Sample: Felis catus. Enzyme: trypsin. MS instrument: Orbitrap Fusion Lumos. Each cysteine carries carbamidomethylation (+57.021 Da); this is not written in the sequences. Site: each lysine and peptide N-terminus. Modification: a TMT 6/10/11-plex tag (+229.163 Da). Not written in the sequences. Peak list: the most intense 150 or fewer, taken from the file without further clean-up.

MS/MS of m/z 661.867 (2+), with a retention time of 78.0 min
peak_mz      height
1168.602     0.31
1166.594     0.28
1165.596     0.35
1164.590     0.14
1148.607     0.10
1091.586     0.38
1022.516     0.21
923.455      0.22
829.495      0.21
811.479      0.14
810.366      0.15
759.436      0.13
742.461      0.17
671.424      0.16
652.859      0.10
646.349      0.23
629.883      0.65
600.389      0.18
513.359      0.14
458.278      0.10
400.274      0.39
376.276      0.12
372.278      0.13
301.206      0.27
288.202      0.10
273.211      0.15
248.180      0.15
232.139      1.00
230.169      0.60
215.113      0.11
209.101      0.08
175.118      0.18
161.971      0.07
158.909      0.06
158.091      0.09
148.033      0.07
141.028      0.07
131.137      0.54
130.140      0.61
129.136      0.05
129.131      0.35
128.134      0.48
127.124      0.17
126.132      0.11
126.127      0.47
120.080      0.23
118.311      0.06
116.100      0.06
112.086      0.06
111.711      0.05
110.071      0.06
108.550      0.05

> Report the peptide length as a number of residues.
The peptide has 11 residues.

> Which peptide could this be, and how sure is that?
AVLSAASFDGR (prob. 0.99)

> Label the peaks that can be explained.
112.086 immonium R-NH3; 120.080 immonium F; 126.127 tag reporter; 126.132 tag reporter; 127.124 tag reporter; 128.134 tag reporter; 129.131 tag reporter; 129.136 tag reporter; 130.140 tag reporter; 131.137 tag reporter; 158.091 y1-NH3; 175.118 y1; 215.113 y2-NH3; 230.169 whole tag; 232.139 y2; 273.211 a1; 301.206 b1; 372.278 a2; 400.274 b2; 513.359 b3; 600.389 b4; 652.859 parent-H2O²⁺; 671.424 b5; 742.461 b6; 810.366 y8; 811.479 b7-H2O; 829.495 b7; 923.455 y9; 1022.516 y10; 1091.586 b9; 1148.607 b10

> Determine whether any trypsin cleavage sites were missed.
Zero.

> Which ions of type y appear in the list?
y1, y2, y8, y9 and y10.

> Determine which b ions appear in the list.
b1, b2, b3, b4, b5, b6, b7, b9 and b10.